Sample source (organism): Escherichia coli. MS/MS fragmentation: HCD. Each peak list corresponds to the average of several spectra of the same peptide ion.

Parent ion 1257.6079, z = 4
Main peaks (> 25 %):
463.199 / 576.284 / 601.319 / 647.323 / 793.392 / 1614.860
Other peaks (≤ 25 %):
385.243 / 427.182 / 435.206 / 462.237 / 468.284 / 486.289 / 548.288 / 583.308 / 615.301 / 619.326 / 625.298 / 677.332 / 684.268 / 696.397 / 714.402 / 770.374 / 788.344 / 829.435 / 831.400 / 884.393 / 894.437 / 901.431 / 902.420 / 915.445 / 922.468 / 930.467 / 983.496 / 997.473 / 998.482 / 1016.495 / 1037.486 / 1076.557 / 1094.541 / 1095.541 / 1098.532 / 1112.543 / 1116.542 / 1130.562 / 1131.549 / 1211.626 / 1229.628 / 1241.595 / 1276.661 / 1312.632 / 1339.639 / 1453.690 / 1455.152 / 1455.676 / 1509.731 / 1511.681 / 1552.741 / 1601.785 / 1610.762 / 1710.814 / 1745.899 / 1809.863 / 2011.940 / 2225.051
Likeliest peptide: LTIGTDIDTAEVLEEMGAEHVPC(+57.02)PVDDIVVDEDNKIVTTPAYMLAQ (90%)
Mods: carbamidomethylation on C23; Elemental formula: C217H348N52O78S3; Calculated monoisotopic mass: 5026.4025 Da; Matched intensity: 57%; Backbone bonds with an ion: 16 of 45
Assigned peaks: y7 = 793.392, PAYMLA internal = 647.323, PAYML internal = 576.284, b6 = 601.319, PAYM internal = 463.199, y4 = 462.237, b7-H2O = 696.397, y8 = 894.437, b6-H2O = 583.308, y5 = 625.298, b8 = 829.435, b7 = 714.402, b12 = 1229.628, b12-H2O = 1211.626, b4 = 385.243, b5-H2O = 468.284, PVDD internal = 427.182, b23++ = 1241.595, b11 = 1130.562, PC(+57.02)PVDD internal = 684.268, y10-H2O = 1076.557, b11-H2O = 1112.543, b10-H2O = 983.496, y10 isotope = 1095.541, b25++ = 1339.639, b9 = 930.467, b21 = 2225.051, y10 = 1094.541, b5 = 486.289, b11 isotope = 1131.549